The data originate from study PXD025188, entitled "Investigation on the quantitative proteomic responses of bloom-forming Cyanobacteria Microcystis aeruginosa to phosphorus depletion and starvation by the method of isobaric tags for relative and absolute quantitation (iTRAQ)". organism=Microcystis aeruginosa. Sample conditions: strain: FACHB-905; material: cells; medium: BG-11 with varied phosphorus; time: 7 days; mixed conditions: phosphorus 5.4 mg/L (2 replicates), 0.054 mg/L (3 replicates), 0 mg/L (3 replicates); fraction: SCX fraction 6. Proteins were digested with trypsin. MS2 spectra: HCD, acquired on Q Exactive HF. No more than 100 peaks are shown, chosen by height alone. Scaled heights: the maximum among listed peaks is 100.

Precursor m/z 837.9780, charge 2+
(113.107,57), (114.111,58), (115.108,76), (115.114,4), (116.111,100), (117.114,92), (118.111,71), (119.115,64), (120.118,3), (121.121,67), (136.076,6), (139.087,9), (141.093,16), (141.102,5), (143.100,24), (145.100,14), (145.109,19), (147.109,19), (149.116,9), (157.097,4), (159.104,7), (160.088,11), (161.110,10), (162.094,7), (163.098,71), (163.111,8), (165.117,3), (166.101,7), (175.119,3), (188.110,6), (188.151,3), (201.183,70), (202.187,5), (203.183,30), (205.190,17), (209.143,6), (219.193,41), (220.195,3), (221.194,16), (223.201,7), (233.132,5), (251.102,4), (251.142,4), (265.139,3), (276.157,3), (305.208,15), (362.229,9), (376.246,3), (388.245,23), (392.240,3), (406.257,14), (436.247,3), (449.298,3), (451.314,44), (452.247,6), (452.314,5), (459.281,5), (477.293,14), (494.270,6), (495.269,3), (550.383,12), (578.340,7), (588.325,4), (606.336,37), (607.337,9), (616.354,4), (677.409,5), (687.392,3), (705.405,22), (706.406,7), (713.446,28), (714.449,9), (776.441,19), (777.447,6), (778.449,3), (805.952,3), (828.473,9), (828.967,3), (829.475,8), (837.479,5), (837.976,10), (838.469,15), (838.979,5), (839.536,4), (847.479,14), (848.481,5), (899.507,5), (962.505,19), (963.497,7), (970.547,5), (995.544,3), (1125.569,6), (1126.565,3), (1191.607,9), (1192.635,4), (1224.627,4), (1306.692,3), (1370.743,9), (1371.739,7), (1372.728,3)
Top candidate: [iTRAQ8plex]-TAEVAAN[Deamidated]YVK[iTRAQ8plex] (prob. 99%)
Modifications: an iTRAQ 8-plex tag on the N-terminus, deamidation on N7 and an iTRAQ 8-plex tag on K10; Calculated mass: 1673.9450 Da; Precursor error: -2.1 ppm; Bonds covered: 9 of 9; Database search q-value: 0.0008; Organism: Microcystis aeruginosa; Measured neutral mass: 1673.941 Da
Assignments:
mz,ion
113.107,tag reporter
114.111,tag reporter
115.108,tag reporter
115.114,tag reporter
116.111,tag reporter
117.114,tag reporter
118.111,tag reporter
119.115,tag reporter
120.118,tag reporter
121.121,tag reporter
136.076,immonium Y
305.208,whole tag
406.257,b1
449.298,a2
451.314,y1
452.314,y1 isotope
459.281,b2-H2O
477.293,b2
550.383,y2
578.340,a3
588.325,b3-H2O
606.336,b3
607.337,b3 isotope
677.409,a4
687.392,b4-H2O
705.405,b4
706.406,b4 isotope
713.446,y3
714.449,y3 isotope
776.441,b5
777.447,b5 isotope
778.449,b5 2nd isotope
828.473,y4
829.475,y4 isotope
837.976,p++
847.479,b6
848.481,b6 isotope
899.507,y5
962.505,b7
970.547,y6
1125.569,b8
1126.565,b8 isotope
1224.627,b9